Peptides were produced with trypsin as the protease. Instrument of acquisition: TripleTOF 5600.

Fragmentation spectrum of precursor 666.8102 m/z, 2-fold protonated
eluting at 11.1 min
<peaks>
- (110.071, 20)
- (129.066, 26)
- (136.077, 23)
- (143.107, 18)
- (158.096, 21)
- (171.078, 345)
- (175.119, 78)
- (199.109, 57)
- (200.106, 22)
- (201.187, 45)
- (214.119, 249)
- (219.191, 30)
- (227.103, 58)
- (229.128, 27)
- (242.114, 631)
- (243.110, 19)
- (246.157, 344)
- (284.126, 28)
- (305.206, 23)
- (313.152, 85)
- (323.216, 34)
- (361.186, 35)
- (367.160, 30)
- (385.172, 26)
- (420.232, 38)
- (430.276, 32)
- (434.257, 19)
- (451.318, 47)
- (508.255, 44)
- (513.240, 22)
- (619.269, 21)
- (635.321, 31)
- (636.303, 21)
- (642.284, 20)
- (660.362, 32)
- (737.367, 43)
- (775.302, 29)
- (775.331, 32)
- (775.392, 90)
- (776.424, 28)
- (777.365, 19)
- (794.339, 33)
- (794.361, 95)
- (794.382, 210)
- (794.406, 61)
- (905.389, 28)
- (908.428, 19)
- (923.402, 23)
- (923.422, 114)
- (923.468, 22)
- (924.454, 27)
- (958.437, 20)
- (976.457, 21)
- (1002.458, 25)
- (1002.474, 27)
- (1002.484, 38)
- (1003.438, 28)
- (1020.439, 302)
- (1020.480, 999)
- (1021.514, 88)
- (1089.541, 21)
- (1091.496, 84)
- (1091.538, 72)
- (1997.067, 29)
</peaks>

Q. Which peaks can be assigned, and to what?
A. 175.119 y1 +R | 246.157 y2 +A | 361.186 y3 +D | 508.255 y4 +F | 636.303 y5 +Q | 737.367 y6 +T | 794.382 y7 +G | 923.422 y8 +E | 1020.480 y9 +P | 1091.496 y10 +A | 171.078 b2 +[Acetyl]-AG | 242.114 b3 +A | 313.152 b4 +A | 158.096 y1-NH3 | 229.128 y2-NH3 | 777.365 y7-NH3 | 1002.458 y9-H2O | 1003.438 y9-NH3 | 214.119 a3 | 129.066 int. GA | 199.109 int. PE-CO | 227.103 int. PE | 284.126 int. PEG | 385.172 int. PEGT

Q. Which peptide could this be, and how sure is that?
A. [Acetyl]-AGAAPEGTQFDAR 0.99

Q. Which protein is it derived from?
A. RNA helicase (Ahy_A07g036260, A0A445CFQ1), residues 426 to 438; number of other genes with the same peptide: 3.

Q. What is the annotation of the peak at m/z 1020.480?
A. The annotation at m/z 1020.480 is y9, which stands for the last 9 residues (PEGTQFDAR), charge 1+.

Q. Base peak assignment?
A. The ion at m/z 1020.480 is y9, corresponding to the last 9 residues (PEGTQFDAR), charge 1+.

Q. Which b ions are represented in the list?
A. b2, b3 and b4.